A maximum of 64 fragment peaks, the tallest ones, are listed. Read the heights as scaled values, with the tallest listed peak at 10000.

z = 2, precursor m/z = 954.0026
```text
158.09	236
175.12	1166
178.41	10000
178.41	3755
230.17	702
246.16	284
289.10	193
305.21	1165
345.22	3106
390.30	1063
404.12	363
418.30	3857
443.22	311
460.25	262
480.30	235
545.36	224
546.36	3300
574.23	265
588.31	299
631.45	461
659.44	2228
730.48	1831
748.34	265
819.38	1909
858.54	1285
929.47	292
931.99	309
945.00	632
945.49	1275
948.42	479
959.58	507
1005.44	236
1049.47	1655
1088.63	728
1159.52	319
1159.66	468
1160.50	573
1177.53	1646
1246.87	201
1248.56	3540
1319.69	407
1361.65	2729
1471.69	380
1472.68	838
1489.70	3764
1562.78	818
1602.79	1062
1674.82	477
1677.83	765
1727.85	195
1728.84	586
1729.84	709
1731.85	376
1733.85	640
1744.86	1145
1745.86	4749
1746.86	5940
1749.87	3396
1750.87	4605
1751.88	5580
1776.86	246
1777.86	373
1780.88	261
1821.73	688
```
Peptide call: [TMTpro]-LQLAQTEAC[Carbamidomethyl]QDVAR
Est. probability: 99%
Error: +0.2 ppm | Matched intensity: 48% | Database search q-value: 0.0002 | Protein: Consortin (CNST, Q6PJW8) | Residues: 400-413 | Measured neutral mass: 1905.991 Da | Stretches of unproven order: none
Fragment ions:
```text
158.09	236 y1-NH3
175.12	1166 y1
178.41	10000 ?
178.41	3755 ?
230.17	702 ?
246.16	284 y2
289.10	193 int. C[Carbamidomethyl]Q
305.21	1165 intact tag
345.22	3106 y3
390.30	1063 a1
404.12	363 int. C[Carbamidomethyl]QD
418.30	3857 b1
443.22	311 y4-NH3
460.25	262 y4
480.30	235 ?
545.36	224 ?
546.36	3300 b2
574.23	265 ?
588.31	299 y5
631.45	461 a3
659.44	2228 b3
730.48	1831 b4
748.34	265 y6
819.38	1909 y7
858.54	1285 b5
929.47	292 ?
931.99	309 ?
945.00	632 precursor-H2O^2+
945.49	1275 precursor-NH3^2+
948.42	479 y8
959.58	507 b6
1005.44	236 ?
1049.47	1655 y9
1088.63	728 b7
1159.52	319 y10-H2O
1159.66	468 b8
1160.50	573 y10-NH3
1177.53	1646 y10
1246.87	201 ?
1248.56	3540 y11
1319.69	407 b9
1361.65	2729 y12
1471.69	380 y13-H2O
1472.68	838 y13-NH3
1489.70	3764 y13
1562.78	818 b11
1602.79	1062 ?
1674.82	477 ?
1677.83	765 ?
1727.85	195 ?
1728.84	586 ?
1729.84	709 ?
1731.85	376 ?
1733.85	640 ?
1744.86	1145 ?
1745.86	4749 ?
1746.86	5940 ?
1749.87	3396 ?
1750.87	4605 ?
1751.88	5580 ?
1776.86	246 ?
1777.86	373 ?
1780.88	261 ?
1821.73	688 ?
```

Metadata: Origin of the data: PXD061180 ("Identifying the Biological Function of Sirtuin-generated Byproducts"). Organism(s): Homo sapiens. Sample details: strain: HCT116; material: cell lysate; extract: soluble fraction after 48-58 °C heat gradient; multiplexed treatments: water control, O-acetyl-ADP-ribose, ADP-ribose, nicotinamide, NAD, AMP (1 mM each). The proteins underwent trypsin digestion. Run on Orbitrap Fusion Lumos, fragmented with HCD.